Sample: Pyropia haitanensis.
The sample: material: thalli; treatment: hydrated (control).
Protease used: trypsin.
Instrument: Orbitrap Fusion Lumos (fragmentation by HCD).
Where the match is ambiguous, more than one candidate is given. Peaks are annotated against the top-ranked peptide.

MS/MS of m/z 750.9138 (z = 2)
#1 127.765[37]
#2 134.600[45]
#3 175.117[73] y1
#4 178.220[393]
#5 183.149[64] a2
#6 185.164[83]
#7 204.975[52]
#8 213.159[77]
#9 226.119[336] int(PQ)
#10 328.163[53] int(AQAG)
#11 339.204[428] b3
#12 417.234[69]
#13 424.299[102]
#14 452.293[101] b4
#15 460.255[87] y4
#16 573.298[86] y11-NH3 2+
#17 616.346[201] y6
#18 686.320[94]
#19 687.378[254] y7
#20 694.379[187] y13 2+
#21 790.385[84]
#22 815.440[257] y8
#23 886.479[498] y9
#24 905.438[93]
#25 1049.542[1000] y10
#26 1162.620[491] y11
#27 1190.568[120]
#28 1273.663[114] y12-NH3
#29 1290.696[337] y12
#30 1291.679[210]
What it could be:
  LPQIYAQAGVSTPR | 99%
Modifications: none
Monoisotopic mass: 1499.8096 Da
Matched intensity: 76%
Bonds covered: 10 of 13
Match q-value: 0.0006
Order not fixed by the main ion series: G9-V10, S11-P13